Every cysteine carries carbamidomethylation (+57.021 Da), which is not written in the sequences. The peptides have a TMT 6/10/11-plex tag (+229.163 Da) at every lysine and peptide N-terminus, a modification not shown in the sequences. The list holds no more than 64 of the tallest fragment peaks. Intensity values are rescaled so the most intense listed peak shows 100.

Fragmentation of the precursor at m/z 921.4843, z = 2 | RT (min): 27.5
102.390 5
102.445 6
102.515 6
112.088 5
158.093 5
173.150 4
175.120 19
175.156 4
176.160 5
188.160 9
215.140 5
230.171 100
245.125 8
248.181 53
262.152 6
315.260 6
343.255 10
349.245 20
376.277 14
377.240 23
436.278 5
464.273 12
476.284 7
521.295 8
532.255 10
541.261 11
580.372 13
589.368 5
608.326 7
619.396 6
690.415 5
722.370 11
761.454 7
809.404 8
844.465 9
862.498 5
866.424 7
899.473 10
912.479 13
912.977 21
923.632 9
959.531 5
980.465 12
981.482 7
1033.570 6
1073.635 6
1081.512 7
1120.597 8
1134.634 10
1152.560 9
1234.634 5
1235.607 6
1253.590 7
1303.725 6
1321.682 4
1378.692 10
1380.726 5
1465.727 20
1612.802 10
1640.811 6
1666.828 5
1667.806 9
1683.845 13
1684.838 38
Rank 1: FSGSNSGNTATLTISR
Match confidence: firm
Also possible: none
PTMs: only the fixed ones
Chemical formula: C74[13C]4H129N22[15N]O28
Intensity explained: 56%
Bonds covered: 14 of 15
Observed mass: 1840.954 Da
Order not fixed by the main ion series: T13-I14
Fragment annotation: 230.171 is tag ion, 377.240 is b1, 912.977 is p-NH3^2+, 1465.727 is y15, 349.245 is a1, 175.120 is y1, 912.479 is p-H2O^2+, 980.465 is b8, 464.273 is b2, 722.370 is b5, 1378.692 is y14, 1152.560 is b10, 1120.597 is y11, 521.295 is b3, 809.404 is b6, 245.125 is y2-NH3, 1081.512 is b9, 761.454 is y7, 1253.590 is b11, 866.424 is b7, 476.284 is y4, 608.326 is b4, 262.152 is y2, 1033.570 is y10, 862.498 is y8, 158.093 is y1-NH3, 589.368 is y5, 215.140 is internal TL, 112.088 is imm R-NH3, 436.278 is a2, 690.415 is y6, 1234.634 is y12, 1321.682 is y13

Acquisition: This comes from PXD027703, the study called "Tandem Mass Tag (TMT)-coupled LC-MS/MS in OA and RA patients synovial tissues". The sample originates from Homo sapiens. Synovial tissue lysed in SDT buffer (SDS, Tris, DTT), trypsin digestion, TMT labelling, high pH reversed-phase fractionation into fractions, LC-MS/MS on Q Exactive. Experimental condition: run type: fraction series; material: synovial tissue; mixed groups: rheumatoid arthritis pools and osteoarthritis pools; extract: high pH reversed-phase peptide fraction. Peptides were generated by digestion with trypsin. The peptide ions were fragmented by HCD; the mass spectrometer was Q Exactive.